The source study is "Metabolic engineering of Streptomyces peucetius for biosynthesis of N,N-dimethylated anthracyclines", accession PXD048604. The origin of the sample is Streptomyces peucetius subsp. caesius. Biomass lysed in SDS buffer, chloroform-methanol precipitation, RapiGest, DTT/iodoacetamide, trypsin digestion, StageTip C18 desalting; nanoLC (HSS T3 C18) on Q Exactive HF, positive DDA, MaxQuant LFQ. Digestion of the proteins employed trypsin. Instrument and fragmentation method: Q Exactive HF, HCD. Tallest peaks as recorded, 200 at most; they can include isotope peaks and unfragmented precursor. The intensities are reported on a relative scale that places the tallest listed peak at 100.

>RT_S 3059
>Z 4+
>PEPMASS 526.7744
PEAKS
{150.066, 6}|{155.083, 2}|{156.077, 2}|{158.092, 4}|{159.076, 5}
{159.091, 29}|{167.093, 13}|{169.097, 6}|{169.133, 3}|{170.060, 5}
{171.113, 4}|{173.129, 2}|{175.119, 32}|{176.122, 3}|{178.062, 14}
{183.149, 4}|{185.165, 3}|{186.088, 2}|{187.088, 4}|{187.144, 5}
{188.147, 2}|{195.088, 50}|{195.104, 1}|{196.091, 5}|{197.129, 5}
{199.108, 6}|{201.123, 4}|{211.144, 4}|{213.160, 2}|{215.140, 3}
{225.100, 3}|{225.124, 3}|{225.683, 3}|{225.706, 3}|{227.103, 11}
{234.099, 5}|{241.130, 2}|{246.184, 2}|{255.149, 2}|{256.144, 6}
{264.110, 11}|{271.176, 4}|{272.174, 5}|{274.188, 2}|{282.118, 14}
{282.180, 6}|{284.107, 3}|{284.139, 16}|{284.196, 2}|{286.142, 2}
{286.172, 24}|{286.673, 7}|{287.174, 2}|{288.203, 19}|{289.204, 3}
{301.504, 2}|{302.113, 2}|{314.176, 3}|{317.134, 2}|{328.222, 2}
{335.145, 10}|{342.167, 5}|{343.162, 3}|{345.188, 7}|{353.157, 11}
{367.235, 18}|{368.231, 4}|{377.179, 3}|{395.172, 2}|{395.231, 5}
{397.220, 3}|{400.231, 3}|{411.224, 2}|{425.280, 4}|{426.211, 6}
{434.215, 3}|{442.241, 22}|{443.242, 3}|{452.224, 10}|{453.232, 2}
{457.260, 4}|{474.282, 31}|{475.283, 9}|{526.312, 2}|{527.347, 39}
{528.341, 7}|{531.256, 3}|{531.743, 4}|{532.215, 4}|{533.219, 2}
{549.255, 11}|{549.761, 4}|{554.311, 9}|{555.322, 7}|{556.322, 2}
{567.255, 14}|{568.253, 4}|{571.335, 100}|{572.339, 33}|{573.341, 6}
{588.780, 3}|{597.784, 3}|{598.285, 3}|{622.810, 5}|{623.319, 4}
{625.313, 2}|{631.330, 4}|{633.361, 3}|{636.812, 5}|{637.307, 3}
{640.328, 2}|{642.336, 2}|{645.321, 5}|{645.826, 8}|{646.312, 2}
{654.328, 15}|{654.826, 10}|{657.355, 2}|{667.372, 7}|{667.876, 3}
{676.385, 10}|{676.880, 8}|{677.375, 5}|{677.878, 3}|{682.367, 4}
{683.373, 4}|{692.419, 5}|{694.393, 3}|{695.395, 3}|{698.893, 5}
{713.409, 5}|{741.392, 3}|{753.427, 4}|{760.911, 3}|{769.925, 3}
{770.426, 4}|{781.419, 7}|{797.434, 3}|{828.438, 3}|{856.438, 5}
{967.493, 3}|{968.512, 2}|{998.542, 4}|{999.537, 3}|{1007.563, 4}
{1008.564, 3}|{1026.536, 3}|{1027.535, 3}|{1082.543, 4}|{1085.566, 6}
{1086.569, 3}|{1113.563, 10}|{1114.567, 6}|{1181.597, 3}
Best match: GHSAVDWSTRPLPEPWLR
Estimated confidence: almost certain, 99%
Precursor error: +1.7 ppm
Matched intensity: 63%
Bonds covered: 13 of 17
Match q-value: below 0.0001
Measured neutral mass: 2103.068 Da
Residues whose order the peaks leave open: G1-H2, S8-R10, P13-E14
What each peak is:
ion	m/z
y1-NH3	158.092
int. SA	159.076
imm. W	159.091
a2	167.093
int. AV	171.113
y1	175.119
y1 M+1	176.122
int. PL-CO	183.149
b2	195.088
b2 M+1	196.091
int. PE-CO	199.108
int. PL	211.144
int. HS	225.100
int. PE	227.103
int. PW-CO	256.144
b3-H2O	264.110
y2-NH3	271.176
b3	282.118
int. PW	284.139
int. AVD	286.142
y4++	286.172
y4++ M+1	286.673
y4++ M+2	287.174
y2	288.203
y2 M+1	289.204
int. DW	302.113
b4-H2O	335.145
int. STR	345.188
b4	353.157
b5-H2O	434.215
int. STRP	442.241
int. STRP M+1	443.242
b5	452.224
b5 M+1	453.232
y3-NH3	457.260
y3	474.282
y3 M+1	475.283
b10++	549.255
b10++ M+1	549.761
y4-NH3	554.311
b6	567.255
b6 M+1	568.253
y4	571.335
y4 M+1	572.339
y4 M+2	573.341
b11-H2O++	588.780
b11++	597.784
b11++ M+1	598.285
int. PEPWL	623.319
b12-H2O++	645.321
b12-H2O++ M+1	645.826
b12++	654.328
b12++ M+1	654.826
y11-H2O++	667.372
y11-H2O++ M+1	667.876
y11++	676.385
y5-H2O	682.367
y5-H2O M+1	683.373
y12-NH3++	760.911
y6	797.434
y8	1007.563
y8 M+1	1008.564